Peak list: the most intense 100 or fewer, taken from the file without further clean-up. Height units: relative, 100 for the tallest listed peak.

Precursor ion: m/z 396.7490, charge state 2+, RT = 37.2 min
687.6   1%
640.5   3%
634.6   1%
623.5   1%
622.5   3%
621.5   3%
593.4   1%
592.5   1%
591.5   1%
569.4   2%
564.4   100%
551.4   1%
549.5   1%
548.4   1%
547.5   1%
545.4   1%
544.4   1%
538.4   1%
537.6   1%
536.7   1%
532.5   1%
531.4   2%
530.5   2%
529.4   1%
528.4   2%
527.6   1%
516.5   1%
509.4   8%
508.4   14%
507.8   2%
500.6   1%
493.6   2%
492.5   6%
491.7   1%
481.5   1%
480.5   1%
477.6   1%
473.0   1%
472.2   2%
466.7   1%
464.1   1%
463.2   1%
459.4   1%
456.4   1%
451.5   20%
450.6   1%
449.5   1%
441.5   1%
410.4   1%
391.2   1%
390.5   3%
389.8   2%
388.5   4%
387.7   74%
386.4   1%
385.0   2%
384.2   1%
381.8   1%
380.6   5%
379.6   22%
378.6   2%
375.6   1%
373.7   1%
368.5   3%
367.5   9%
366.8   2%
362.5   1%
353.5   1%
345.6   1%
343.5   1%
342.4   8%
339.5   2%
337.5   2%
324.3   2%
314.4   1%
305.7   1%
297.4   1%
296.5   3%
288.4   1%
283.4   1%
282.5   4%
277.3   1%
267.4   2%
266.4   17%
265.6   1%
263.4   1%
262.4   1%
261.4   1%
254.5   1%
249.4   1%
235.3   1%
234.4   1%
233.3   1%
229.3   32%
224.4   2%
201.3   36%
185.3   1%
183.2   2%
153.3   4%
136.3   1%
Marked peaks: 153.3 [y1] | 201.3 [a2] | 224.4 [y2] | 229.3 [b2] | 324.3 [b3-H2O] | 342.4 [b3] | 387.7 [prec-H2O(2+)] | 451.5 [y4] | 564.4 [y5] | 622.5 [b6-H2O] | 640.5 [b6]
Shortlist: {"DLINLAK(+6)": "98%"}
PTMs: a heavy SILAC label on K7
Explained intensity: 61%
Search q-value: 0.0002
From protein: rRNA 2'-O-methyltransferase fibrillarin (FBL, P22087)
Protein positions: 199-205

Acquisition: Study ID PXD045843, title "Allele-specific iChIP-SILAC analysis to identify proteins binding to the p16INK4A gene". The origin of the sample is Homo sapiens. Recorded for this sample: strain: HCT116; material: cells; treatment: anti-FLAG immunoprecipitation (iChIP of p16INK4A locus). Protease for the digest: trypsin. Acquisition: CID on LTQ Orbitrap Velos. Fragments were measured at unit resolution, so match them within 0.5 m/z.